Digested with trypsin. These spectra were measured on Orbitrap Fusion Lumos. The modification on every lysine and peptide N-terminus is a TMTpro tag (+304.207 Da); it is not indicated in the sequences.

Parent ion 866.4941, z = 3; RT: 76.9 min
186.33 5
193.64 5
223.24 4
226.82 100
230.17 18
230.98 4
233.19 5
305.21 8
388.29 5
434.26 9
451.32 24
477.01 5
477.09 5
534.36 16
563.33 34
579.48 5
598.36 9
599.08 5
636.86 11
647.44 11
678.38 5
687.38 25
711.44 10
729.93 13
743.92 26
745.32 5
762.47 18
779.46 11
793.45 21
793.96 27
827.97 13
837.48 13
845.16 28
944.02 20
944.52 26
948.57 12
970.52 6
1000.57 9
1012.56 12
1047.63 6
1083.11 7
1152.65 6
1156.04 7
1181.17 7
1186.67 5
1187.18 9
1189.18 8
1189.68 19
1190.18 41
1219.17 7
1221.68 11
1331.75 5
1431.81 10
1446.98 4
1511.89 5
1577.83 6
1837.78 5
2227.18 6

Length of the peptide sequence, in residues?
It contains 15 residues.

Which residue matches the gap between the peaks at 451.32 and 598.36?
Gap 147.04: methionine (M) with oxidation, residue mass 147.04.

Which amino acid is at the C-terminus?
Lysine, K.

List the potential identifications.
ESGKDFTLVSVDLM[Oxidation]K
Estimated confidence: high

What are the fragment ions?
451.32 y1 +K | 598.36 y2 +M[Oxidation] | 711.44 y3 +L | 1012.56 y6 +SVD | 434.26 b1 +E | 563.33 b5++ | 636.86 b6++ +F | 687.38 b7++ +T | 743.92 b8++ +L | 793.45 b9++ +V | 944.02 b12++ +SVD | 1000.57 b13++ +L | 534.36 y2-CH4SO | 647.44 y3-CH4SO | 762.47 y4-CH4SO | 948.57 y6-CH4SO | 1047.63 y7-CH4SO | 678.38 b7-H2O++ | 827.97 b10-H2O++ | 845.16 precursor-CH4SO+++ | 305.21 cleaved tag | 793.96 b9++ 13C | 944.52 b12++ 13C

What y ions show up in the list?
y1, y2, y3 and y6.